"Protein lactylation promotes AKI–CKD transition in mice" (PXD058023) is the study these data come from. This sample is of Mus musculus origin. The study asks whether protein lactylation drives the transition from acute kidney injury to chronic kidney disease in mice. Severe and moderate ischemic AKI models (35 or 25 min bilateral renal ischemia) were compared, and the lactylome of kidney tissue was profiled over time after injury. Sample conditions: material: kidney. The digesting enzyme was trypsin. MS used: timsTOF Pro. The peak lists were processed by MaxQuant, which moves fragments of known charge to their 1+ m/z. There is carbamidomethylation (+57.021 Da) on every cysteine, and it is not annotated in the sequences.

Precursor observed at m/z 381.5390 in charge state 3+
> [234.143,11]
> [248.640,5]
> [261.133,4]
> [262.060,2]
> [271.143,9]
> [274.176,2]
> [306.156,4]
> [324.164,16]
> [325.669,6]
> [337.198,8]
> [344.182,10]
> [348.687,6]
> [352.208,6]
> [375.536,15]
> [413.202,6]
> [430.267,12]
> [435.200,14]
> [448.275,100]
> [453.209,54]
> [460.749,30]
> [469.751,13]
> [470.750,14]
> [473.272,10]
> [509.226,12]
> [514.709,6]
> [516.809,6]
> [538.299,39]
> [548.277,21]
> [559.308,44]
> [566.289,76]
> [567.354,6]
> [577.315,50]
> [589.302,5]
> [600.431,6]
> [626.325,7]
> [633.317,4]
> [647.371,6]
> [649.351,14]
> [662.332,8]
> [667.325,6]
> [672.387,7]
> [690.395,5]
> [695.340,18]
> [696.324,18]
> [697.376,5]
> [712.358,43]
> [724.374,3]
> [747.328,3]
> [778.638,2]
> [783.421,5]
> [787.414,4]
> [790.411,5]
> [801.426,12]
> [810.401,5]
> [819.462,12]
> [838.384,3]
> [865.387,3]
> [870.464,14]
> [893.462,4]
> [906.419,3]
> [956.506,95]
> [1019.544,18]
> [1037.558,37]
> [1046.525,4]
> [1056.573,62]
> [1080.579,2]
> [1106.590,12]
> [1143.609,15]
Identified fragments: 234.143 is y2, 306.156 is b3-H2O, 324.164 is b3, 337.198 is y5-NH3(2+), 344.182 is int. EK(hib), 375.536 is parent-H2O(3+), 430.267 is y3-H2O, 435.200 is b4-H2O, 448.275 is y3, 453.209 is b4, 469.751 is y7-H2O(2+), 538.299 is a5, 548.277 is b5-H2O, 559.308 is y4-H2O, 566.289 is b5, 577.315 is y4, 672.387 is y5-H2O, 690.395 is y5, 695.340 is b6, 801.426 is y6-H2O, 956.506 is y7, 1037.558 is y8-H2O
Proposed peptide: SVHELEK(hib)SK (probable, 90%)
Modifications: hydroxyisobutyrylation on K7
Molecular formula: C49H83N13O18
Bond coverage: 6 of 8
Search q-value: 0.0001
From protein: Myosin-9 (Myh9, Q8VDD5)
Protein's organism: Mus musculus
Neutral mass: 1141.595 Da
Stretches of unproven order: S1-V2, S8-K9